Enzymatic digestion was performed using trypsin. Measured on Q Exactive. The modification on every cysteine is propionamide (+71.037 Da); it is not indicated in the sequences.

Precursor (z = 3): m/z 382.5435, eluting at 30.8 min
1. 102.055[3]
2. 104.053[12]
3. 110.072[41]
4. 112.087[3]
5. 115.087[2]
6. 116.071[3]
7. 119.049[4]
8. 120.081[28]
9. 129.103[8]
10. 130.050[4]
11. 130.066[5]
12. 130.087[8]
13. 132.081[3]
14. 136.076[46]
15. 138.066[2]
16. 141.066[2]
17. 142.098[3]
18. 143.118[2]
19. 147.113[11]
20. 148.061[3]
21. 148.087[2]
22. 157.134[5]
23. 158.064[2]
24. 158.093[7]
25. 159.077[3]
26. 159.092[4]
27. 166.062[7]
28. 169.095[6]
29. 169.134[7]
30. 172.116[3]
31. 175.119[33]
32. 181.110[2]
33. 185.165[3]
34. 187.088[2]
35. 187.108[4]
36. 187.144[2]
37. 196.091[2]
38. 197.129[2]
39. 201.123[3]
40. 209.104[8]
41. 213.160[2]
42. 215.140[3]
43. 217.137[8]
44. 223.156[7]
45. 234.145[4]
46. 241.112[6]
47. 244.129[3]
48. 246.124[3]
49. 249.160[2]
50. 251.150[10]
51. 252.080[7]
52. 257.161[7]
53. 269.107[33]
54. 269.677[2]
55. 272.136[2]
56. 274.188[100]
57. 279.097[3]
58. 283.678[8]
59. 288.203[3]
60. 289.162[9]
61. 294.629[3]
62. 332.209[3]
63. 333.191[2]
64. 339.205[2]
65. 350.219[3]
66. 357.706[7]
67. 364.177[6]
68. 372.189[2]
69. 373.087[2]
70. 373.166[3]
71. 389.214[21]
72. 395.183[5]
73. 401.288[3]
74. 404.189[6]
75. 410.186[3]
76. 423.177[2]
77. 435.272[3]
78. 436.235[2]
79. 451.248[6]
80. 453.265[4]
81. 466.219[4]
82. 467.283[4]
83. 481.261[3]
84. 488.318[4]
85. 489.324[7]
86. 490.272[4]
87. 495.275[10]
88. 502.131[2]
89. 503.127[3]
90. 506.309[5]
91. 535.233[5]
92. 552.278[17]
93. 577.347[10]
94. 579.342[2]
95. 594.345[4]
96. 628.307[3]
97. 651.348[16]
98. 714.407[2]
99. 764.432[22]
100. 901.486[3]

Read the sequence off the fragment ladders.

For the precursor at m/z 382.5435 in charge state 3+, the neutral mass is 1144.609 Da.

y ladder, read from the C-terminal end, beginning with water plus a proton (19.018):
y1 175.119: +156.101 = R
y2 274.188: +99.069 = V
y3 389.214: +115.026 = D
y4 552.278: +163.064 = Y
y5 651.348: +99.070 = V
y6 764.432: +113.084 = L/I
y7 901.486: +137.054 = H
From the last y ion up to MH+: 244.13 = perhaps F + P, or L/I + M (order unknown)

Here is the b series, read from the N-terminus and starting from a proton (1.007):
b ion 495.275: +494.268 = an unread stretch
b ion 594.345: +99.070 = V

Partial sequence: [244.13]HLVYDVR. I and L are not distinguished.

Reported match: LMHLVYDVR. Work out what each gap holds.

- LM: calculated 244.125, observed 244.13
The peptide's calculated mass is 1144.606 Da.

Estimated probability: 99%
Identified fragments: 175.119 is y1+, 274.188 is y2+, 389.214 is y3+, 552.278 is y4+, 651.348 is y5+, 764.432 is y6+, 901.486 is y7+, 451.248 is y7++, 495.275 is b4+, 594.345 is b5+, 158.093 is y1-NH3+, 257.161 is y2-NH3+, 372.189 is y3-NH3+, 364.177 is b3-H2O+, 217.137 is a2+, 467.283 is a4+, 185.165 is int. LV-CO, 213.160 is int. LV, 223.156 is int. HL-CO, 241.112 is int. MH-CO, 251.150 is int. HL, 269.107 is int. MH, 279.097 is int. YD, 350.219 is int. HLV, 481.261 is int. MHLV, 104.053 is immonium M, 110.072 is immonium H, 112.087 is immonium R-NH3, 136.076 is immonium Y